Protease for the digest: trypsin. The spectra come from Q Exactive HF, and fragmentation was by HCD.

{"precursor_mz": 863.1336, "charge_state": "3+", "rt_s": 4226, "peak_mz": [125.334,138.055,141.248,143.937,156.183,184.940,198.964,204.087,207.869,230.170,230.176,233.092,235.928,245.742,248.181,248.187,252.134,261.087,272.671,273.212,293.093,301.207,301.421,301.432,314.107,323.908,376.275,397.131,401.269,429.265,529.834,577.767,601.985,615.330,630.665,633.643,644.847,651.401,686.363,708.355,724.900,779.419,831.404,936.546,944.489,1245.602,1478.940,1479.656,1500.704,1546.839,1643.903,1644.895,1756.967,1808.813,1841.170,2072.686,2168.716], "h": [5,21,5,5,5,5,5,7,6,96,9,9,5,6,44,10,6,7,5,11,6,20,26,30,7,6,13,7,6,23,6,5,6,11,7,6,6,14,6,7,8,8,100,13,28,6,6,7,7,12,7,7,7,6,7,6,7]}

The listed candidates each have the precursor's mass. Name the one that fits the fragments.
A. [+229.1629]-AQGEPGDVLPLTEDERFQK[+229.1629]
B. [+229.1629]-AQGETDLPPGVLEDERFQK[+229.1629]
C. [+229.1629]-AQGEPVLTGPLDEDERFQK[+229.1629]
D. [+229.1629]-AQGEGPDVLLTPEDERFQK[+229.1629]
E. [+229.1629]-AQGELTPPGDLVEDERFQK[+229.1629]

Answer: B
Totals of matched b and y ions: 6 for A, 11 for B, 6 for C, 6 for D and 6 for E.

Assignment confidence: secure, 99%
Ion assignments:
ion	m/z
intact tag	230.17
PPG internal	252.13
a(1)	273.21
b(1)	301.21
y(1)	376.28
a(2)	401.27
b(2)	429.27
b(4)	615.33
y(3)	651.40
b(6)	831.40
y(5)	936.55
b(7)	944.49
y(11)	1546.84
y(12)	1643.90
y(12) iso1	1644.90
y(13)	1756.97